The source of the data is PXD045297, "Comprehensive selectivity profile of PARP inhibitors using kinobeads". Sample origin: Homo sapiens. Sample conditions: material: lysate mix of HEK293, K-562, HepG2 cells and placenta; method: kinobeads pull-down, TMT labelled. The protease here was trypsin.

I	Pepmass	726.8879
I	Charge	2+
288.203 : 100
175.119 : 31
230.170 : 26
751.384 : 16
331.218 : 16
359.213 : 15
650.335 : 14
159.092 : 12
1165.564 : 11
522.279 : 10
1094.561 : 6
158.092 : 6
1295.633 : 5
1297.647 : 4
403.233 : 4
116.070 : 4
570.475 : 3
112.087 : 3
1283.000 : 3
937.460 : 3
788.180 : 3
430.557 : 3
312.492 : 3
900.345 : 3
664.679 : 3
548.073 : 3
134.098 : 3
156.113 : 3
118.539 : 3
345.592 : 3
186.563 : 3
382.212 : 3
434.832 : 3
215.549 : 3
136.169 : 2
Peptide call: (tmt)-EYQTWLDLR, high
Share of listed intensity explained: 81% | Backbone bonds with an ion: 8 of 8 | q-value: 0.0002 | Species: Homo sapiens | Peptide ends: one end was not made by the enzyme | Order taken from the database: none
Interpreted peaks: 112.087 is imm R-17, 158.092 is y1-17, 159.092 is imm W, 175.119 is y1, 230.170 is intact tag, 288.203 is y2, 331.218 is a1, 359.213 is b1, 403.233 is y3, 522.279 is b2, 650.335 is b3, 751.384 is b4, 937.460 is b5, 1094.561 is y8, 1165.564 is b7